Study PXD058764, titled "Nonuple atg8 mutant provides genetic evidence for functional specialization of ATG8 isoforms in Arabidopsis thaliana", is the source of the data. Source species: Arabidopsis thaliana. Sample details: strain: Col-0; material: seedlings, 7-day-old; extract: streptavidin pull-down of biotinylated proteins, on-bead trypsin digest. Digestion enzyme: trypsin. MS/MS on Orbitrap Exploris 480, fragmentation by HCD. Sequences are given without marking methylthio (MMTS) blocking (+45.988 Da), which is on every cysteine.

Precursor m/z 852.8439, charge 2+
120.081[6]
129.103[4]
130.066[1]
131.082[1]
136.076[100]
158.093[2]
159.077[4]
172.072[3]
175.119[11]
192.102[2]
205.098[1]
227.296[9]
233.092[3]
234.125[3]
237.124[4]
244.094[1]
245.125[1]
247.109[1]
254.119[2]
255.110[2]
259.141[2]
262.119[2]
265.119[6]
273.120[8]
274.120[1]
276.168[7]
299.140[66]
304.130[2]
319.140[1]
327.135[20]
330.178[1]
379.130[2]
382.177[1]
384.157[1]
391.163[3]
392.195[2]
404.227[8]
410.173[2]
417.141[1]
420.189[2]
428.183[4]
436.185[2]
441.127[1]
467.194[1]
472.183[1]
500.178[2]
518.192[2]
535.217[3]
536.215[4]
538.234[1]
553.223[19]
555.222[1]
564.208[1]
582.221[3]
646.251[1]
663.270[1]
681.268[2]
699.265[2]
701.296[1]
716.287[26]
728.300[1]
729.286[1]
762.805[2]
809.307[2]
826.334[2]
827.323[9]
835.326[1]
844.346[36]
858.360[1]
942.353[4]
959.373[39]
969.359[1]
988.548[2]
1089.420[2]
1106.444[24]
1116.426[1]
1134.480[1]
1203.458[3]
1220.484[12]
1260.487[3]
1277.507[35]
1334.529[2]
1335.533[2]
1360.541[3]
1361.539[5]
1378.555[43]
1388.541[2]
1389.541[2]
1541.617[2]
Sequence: YYTGNFDQYCQTR (firm, 99%)
Modifications: only the fixed ones
Formula: C74H101N19O24S2
Calculated mass: 1703.6708 Da
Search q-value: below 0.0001
Residues whose order the peaks leave open: none
Peaks accounted for:
- 120.081: imm. F
- 131.082: internal TG-CO
- 136.076: imm. Y
- 158.093: y1-NH3
- 159.077: internal TG
- 172.072: internal GN
- 175.119: y1
- 234.125: internal NF-CO
- 237.124: internal YT-CO
- 244.094: internal DQ
- 247.109: internal YT-H2O
- 255.110: internal TGN-H2O
- 259.141: y2-NH3
- 262.119: internal NF
- 265.119: internal YT
- 273.120: internal TGN
- 276.168: y2
- 299.140: a2
- 319.140: internal GNF
- 327.135: b2
- 391.163: internal FDQ
- 404.227: y3
- 410.173: b3-H2O
- 420.189: internal TGNF
- 428.183: b3
- 436.185: internal YTGN
- 441.127: internal QYC
- 467.194: b4-H2O
- 535.217: y4-H2O
- 553.223: y4
- 582.221: b5-NH3
- 681.268: y11-NH3++
- 699.265: y5-NH3
- 716.287: y5
- 728.300: b6-H2O
- 729.286: b6-NH3
- 762.805: y12-NH3++
- 826.334: y6-H2O
- 827.323: y6-NH3
- 844.346: y6
- 942.353: y7-NH3
- 959.373: y7
- 1089.420: y8-NH3
- 1106.444: y8
- 1203.458: y9-NH3
- 1220.484: y9
- 1260.487: y10-NH3
- 1277.507: y10
- 1360.541: y11-H2O
- 1361.539: y11-NH3
- 1378.555: y11
- 1541.617: y12